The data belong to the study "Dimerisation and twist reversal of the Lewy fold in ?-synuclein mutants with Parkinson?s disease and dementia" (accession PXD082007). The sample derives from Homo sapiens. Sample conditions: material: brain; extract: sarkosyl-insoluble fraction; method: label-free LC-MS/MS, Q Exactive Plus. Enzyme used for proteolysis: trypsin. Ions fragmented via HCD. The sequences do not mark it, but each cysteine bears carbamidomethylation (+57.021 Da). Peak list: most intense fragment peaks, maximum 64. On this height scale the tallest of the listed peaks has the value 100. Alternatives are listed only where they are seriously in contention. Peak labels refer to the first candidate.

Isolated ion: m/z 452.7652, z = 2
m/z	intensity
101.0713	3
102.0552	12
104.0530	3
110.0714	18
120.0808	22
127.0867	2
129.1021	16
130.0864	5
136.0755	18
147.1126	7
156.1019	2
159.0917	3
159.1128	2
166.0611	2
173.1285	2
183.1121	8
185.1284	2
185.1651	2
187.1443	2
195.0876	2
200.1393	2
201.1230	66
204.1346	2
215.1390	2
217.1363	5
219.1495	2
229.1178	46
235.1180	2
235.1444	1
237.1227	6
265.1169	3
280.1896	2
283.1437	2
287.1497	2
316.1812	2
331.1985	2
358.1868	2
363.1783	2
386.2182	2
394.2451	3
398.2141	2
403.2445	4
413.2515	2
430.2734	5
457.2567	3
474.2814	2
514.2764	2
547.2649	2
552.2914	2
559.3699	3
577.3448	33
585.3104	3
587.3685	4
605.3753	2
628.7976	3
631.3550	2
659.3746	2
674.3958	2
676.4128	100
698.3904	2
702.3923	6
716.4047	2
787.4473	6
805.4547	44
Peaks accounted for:
102.0552	E immonium
120.0808	F immonium
185.1284	y2-H2O
201.1230	a2
229.1178	b2
316.1812	b5++
403.2445	int. VFR
413.2515	y4-NH3
430.2734	y4
474.2814	int. VFRA
577.3448	y5
631.3550	b5
674.3958	a6
676.4128	y6
702.3923	b6
787.4473	y7-H2O
805.4547	y7
Peptide call: VEVFRALA
Estimated confidence: secure, 99%
Other candidates: none in contention
Modifications: none
Elemental formula: C42H69N11O11
Intensity explained: 68%
Bonds covered: 6 of 7
Order not fixed by the main ion series: L7-A8